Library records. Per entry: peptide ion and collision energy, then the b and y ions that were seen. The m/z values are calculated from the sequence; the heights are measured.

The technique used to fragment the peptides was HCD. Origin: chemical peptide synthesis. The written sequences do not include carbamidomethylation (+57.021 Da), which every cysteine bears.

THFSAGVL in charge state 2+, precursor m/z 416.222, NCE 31
132.102 | 100 [y1]
231.170 | 5 [y2]
239.114 | 52 [b2]
386.182 | 29 [b3]
473.214 | 11 [b4]
601.273 | 55 [b6]
700.341 | 14 [b7]

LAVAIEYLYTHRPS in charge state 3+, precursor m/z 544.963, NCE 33
185.128 | 100 [b2]
203.103 | 20 [y2]
248.635 | 2 [y4++]
284.197 | 25 [b3]
299.159 | 3 [y5++]
355.234 | 8 [b4]
359.204 | 19 [y3]
380.690 | 6 [y6++]
437.233 | 8 [y7++]
496.263 | 26 [y4]
518.764 | 25 [y8++]
583.285 | 25 [y9++]
597.310 | 41 [y5]
639.828 | 31 [y10++]
675.346 | 44 [y11++]
724.880 | 26 [y12++]
760.374 | 71 [y6]
873.458 | 31 [y7]
1036.521 | 28 [y8]
1165.564 | 25 [y9]
1278.648 | 4 [y10]
1349.685 | 3 [y11]

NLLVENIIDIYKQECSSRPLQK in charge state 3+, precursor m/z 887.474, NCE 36
138.089 | 3 [y2++]
147.113 | 8 [y1]
228.134 | 100 [b2]
275.171 | 3 [y2]
341.218 | 72 [b3]
440.287 | 7 [b4]
485.308 | 18 [y4]
569.329 | 9 [b5]
616.806 | 2 [y10++]
641.409 | 3 [y5]
680.854 | 8 [y11++]
728.441 | 6 [y6]
762.385 | 10 [y12++]
815.473 | 9 [y7]
818.927 | 12 [y13++]
876.441 | 13 [y14++]
932.983 | 13 [y15++]
975.504 | 23 [y8]
989.525 | 7 [y16++]
1046.546 | 4 [y17++]
1088.557 | 4 [b18++]
1104.547 | 30 [y9]
1111.068 | 16 [y18++]
1160.602 | 12 [y19++]
1217.144 | 9 [y20++]
1232.605 | 43 [y10]
1360.700 | 29 [y11]
1523.763 | 29 [y12]
1636.848 | 7 [y13]
1751.875 | 18 [y14]
1864.959 | 7 [y15]

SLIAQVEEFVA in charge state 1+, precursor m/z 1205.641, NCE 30
201.123 | 47 [b2]
314.207 | 100 [b3]
385.245 | 74 [b4]
513.303 | 83 [b5]
612.372 | 58 [b6]
741.414 | 22 [b7]
870.457 | 43 [b8]
1017.525 | 19 [b9]

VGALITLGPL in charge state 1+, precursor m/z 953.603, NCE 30
157.097 | 5 [b2]
228.134 | 52 [b3]
229.155 | 84 [y2]
286.176 | 100 [y3]
341.218 | 97 [b4]
399.260 | 20 [y4]
454.302 | 45 [b5]
500.308 | 31 [y5]
555.350 | 55 [b6]
613.392 | 8 [y6]
668.434 | 27 [b7]
725.456 | 30 [b8]

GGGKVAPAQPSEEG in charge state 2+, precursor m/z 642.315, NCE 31
205.082 | 7 [y2]
300.167 | 5 [b4]
334.124 | 6 [y3]
383.714 | 5 [b9++]
399.235 | 9 [b5]
421.157 | 5 [y4]
470.272 | 57 [b6]
518.209 | 95 [y5]
567.325 | 4 [b7]
638.362 | 12 [b8]
646.268 | 3 [y6]
766.421 | 100 [b9]
814.358 | 16 [y8]
950.505 | 4 [b11]
1079.548 | 9 [b12]